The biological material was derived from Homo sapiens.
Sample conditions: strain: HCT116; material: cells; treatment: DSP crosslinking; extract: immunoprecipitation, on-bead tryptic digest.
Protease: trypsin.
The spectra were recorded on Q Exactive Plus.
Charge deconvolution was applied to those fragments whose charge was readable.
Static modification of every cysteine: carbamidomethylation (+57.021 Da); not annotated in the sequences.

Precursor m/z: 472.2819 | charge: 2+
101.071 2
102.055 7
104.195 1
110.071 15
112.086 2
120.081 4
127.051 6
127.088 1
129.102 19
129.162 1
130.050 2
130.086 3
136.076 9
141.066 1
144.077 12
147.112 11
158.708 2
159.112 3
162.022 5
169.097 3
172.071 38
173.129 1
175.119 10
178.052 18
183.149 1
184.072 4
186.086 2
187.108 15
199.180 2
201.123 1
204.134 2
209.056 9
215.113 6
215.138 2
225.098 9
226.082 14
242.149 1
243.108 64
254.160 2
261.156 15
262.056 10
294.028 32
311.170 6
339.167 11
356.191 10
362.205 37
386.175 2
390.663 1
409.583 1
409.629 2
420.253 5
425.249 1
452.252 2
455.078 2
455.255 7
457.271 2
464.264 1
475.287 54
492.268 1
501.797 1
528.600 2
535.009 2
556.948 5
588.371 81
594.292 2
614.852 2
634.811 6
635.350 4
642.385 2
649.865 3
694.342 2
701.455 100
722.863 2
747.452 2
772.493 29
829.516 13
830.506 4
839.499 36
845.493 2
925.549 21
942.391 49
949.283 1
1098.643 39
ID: NGALLLTGGK
Estimated confidence: very high, 99%
Next best: none in contention
Molecular formula: C41H74N12O13
Backbone bonds with an ion: 9 of 9
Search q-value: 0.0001
Species: Homo sapiens
Observed mass: 942.549 Da
Order not shown by the fragments: none
Peak annotations:
701.455,y7
588.371,y6
243.108,b3
475.287,y5
172.071,b2
362.205,y4
772.493,y8
129.102,y1-H2O
261.156,y3
187.108,y2-NH3
226.082,b3-NH3
829.516,y9
144.077,a2
147.112,y1
339.167,b4-NH3
356.191,b4
225.098,b3-H2O
215.113,a3
130.086,y1-NH3
204.134,y2
215.138,int LT
452.252,b5-NH3
242.149,int GAL